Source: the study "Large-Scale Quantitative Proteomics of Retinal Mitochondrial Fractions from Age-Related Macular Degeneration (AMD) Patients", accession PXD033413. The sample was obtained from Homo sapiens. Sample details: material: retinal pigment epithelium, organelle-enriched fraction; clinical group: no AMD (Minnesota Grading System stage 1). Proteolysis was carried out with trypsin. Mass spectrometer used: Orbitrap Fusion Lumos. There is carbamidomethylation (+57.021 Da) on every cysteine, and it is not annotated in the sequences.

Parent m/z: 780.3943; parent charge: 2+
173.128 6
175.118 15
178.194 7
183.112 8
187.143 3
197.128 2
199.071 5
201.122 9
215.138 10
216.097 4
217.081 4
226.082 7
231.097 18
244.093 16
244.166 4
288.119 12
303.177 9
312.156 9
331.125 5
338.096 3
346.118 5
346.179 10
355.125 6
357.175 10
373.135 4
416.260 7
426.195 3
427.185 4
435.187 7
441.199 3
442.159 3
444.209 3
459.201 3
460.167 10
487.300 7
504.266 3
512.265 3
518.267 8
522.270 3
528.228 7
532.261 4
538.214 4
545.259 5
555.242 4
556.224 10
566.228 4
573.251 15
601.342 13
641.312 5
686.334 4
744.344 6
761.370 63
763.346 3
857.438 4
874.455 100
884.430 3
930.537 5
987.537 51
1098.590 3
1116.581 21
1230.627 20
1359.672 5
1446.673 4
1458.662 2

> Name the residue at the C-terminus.
R = arginine.

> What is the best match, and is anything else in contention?
LSENEIICNALQR
Probability correct: 99%

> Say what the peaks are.
175.12 is y1+, 303.18 is y2+, 416.26 is y3+, 487.30 is y4+, 601.34 is y5+, 761.37 is y6+, 874.46 is y7+, 987.54 is y8+, 1116.58 is y9+, 1230.63 is y10+, 1359.67 is y11+, 201.12 is b2+, 444.21 is b4+, 573.25 is b5+, 686.33 is b6+, 744.34 is y6-NH3+, 183.11 is b2-H2O+, 312.16 is b3-H2O+, 426.20 is b4-H2O+, 427.19 is b4-NH3+, 555.24 is b5-H2O+, 556.22 is b5-NH3+, 173.13 is a2+, 545.26 is a5+, 199.07 is SE-H2O internal, 216.10 is EN-CO internal, 217.08 is SE internal, 226.08 is EN-H2O internal, 244.09 is EN internal, 331.13 is SEN internal, 346.12 is CNA internal, 355.13 is ENE-H2O internal, 357.18 is NEI internal, 373.14 is ENE internal, 459.20 is ICNA internal, 460.17 is SENE internal